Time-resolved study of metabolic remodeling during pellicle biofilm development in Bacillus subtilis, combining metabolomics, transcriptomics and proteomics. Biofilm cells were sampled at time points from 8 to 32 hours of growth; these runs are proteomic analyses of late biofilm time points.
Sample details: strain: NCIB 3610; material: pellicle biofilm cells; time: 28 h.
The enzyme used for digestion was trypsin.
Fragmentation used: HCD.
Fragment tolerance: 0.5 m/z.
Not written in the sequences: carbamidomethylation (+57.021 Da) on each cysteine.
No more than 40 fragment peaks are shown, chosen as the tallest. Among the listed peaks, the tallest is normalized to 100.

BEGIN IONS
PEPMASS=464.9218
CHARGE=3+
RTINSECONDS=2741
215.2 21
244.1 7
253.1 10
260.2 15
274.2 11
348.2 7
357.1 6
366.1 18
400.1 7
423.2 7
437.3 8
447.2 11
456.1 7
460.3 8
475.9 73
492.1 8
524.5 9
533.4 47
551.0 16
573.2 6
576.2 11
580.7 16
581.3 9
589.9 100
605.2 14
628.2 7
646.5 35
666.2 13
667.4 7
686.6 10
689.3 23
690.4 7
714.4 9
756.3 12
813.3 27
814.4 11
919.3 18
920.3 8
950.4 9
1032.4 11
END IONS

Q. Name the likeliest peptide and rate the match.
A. TKFDLVLENWK, 0.98

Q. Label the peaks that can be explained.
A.
m/z 400.1: b_7-18(2+)
m/z 447.2: y_3
m/z 492.1: b_4
m/z 573.2: y_9-18(2+)
m/z 576.2: y_4
m/z 605.2: b_5
m/z 646.5: y_10(2+)
m/z 689.3: y_5
m/z 690.4: y_5 isotope

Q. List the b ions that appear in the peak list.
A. b4 and b5.

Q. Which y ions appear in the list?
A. y3, y4, y5 and y10.